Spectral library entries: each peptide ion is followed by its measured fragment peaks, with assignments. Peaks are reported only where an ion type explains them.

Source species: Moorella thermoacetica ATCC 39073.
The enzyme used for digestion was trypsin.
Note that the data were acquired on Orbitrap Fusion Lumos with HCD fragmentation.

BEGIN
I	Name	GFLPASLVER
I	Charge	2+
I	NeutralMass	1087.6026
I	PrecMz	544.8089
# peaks
771.437  100.0 "y7+"; 386.222  40.6 "y7++"; 177.102  20.9 "a2+"; 603.347  20.0 "y5+"; 674.384  18.9 "y6+"
205.097  17.0 "b2+"; 169.097  9.8 "int PA"; 141.103  6.5 "int PA-CO"; 175.119  6.0 "y1+"; 120.081  5.6 "imm F"
377.217  5.3 "y7-H2O++"; 884.524  4.7 "y8+"; 442.764  3.8 "y8++"; 318.182  3.7 "b3+"; 183.150  3.5 "int LP-CO"
403.234  3.1 "y3+"; 369.214  2.7 "int LPAS"; 754.408  2.5 "y7-NH3+"; 211.144  2.4 "int LP"; 256.130  2.2 "int PAS"
753.422  1.9 "y7-H2O+"
END
Estimated confidence: confident, 99%

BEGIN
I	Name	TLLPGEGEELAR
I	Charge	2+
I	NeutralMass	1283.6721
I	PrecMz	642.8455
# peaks
957.465  100.0 "y9+"; 479.236  50.8 "y9++"; 215.139  38.1 "b2+"; 187.144  35.0 "a2+"; 860.412  28.6 "y8+"
674.348  12.3 "y6+"; 211.144  9.0 "int LP"; 1070.551  8.6 "y10+"; 183.149  8.5 "int LP-CO"; 175.119  8.0 "y1+"
535.778  7.2 "y10++"; 803.390  7.1 "y7+"; 324.229  5.1 "int LLP"; 155.082  4.1 "int PG"; 284.124  3.8 "int PGE"
488.285  3.7 "y4+"; 657.320  3.0 "y6-NH3+"; 328.225  3.0 "b3+"; 197.129  2.7 "b2-H2O+"; 940.439  2.5 "y9-NH3+"
359.240  2.4 "y3+"; 939.456  2.1 "y9-H2O+"
END
Estimated confidence: confident, 99%

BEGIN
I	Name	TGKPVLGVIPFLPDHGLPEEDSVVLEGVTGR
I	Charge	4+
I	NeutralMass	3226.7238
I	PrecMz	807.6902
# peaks
489.279  100.0 "y5+"; 731.406  90.4 "y7+"; 618.321  88.7 "y6+"; 830.475  70.8 "y8+"; 752.468  53.7 "b8+"
865.551  48.2 "b9+"; 1141.107  29.9 "b22-H2O++"; 120.081  19.2 "imm F"; 653.399  18.8 "b7+"; 185.165  17.0 "int VL-CO"
1150.104  16.9 "b22++"; 333.189  16.2 "y3+"; 1182.104  16.1 "y22++"; 175.119  15.3 "y1+"; 596.376  15.2 "b6+"
872.008  14.9 "b17++ 13C"; 432.257  14.7 "y4+"; 213.160  14.3 "int VL"; 466.302  14.0 "int PVLGV"; 232.141  12.8 "y2+"
579.388  12.8 "int PVLGVI"; 871.510  12.8 "b17++"; 1106.586  10.8 "b21++"; 245.129  10.6 "int PF"; 520.252  10.2 "int PDHGL"
215.139  9.7 "int LE-CO"; 1486.746  9.3 "y14+"; 217.134  8.6 "int PF-CO"; 1003.500  8.4 "y19++"; 600.314  8.4 "y6-H2O+"
110.072  8.1 "imm H"; 243.133  8.0 "int LE"; 227.103  7.3 "int PE"; 1249.180  7.3 "b24++"; 376.736  7.3 "b8++"
197.129  7.0 "int PV"; 367.233  6.9 "int PVLG"; 1016.584  6.8 "y10+"; 201.123  6.7 "int VT"
END
Estimated confidence: confident, 99%